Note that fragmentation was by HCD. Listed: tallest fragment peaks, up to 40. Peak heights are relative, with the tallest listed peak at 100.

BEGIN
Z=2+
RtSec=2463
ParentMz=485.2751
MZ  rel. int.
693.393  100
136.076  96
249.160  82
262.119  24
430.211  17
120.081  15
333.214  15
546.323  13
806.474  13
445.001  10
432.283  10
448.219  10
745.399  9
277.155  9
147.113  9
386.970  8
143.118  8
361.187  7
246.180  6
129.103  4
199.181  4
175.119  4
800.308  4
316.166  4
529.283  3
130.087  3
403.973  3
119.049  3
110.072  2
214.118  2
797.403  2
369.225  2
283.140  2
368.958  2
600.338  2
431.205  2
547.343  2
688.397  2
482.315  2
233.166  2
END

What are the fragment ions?
y6 693.393, Y immonium 136.076, a2 249.160, int. FN 262.119, F immonium 120.081, y3 333.214, y5 546.323, y7 806.474, y4 432.283, int. FNVS 448.219, b2 277.155, y1 147.113, int. FNV 361.187, y2 246.180, y1-H2O 129.103, y1-NH3 130.087, int. NV 214.118

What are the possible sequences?
* YIFNVSVK 99%

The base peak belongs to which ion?
It is y6 at m/z 693.393: the last 6 residues (FNVSVK), charge 1+.

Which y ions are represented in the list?
y1, y2, y3, y4, y5, y6 and y7.

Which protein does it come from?
Probable E3 ubiquitin-protein ligase HERC6 (HERC6, Q8IVU3), residues 862 to 869.